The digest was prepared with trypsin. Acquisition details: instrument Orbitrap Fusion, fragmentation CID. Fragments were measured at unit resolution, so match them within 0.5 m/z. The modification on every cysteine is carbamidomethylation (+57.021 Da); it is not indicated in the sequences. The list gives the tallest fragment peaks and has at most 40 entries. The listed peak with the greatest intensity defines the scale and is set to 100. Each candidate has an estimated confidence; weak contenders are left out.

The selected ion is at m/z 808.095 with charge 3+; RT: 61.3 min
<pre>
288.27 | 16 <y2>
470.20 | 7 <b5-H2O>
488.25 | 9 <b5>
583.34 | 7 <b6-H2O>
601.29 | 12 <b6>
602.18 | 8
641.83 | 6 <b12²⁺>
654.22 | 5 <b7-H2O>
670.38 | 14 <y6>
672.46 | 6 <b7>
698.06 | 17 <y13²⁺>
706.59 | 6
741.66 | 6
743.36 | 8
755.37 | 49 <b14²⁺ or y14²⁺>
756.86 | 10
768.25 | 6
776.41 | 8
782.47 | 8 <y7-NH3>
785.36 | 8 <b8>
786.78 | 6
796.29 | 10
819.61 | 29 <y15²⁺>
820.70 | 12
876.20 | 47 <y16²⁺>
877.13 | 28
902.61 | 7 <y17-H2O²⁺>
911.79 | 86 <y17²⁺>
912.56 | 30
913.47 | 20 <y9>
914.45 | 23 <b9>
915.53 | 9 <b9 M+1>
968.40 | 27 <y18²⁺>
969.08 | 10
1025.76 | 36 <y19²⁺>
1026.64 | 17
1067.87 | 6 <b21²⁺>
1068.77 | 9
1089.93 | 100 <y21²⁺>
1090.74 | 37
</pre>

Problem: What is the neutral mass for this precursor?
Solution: The calculation (m/z − 1.00728) × 3 returns 2421.263 Da.

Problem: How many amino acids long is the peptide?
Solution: 23 residues.

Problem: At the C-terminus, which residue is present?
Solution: Arginine, symbol R.

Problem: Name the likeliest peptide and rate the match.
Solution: LMGADIALENPREVGGEPVADIR (very high, 99%)

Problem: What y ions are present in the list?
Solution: y2, y6, y9, y13, y15, y16, y17, y18, y19 and y21.

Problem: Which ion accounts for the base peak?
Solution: It is y21²⁺ at m/z 1089.93: the last 21 residues (GADIALENPREVGGEPVADIR), charge 2+.

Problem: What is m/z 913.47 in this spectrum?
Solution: m/z 913.47 is due to y9, that is, the last 9 residues (GGEPVADIR), charge 1+.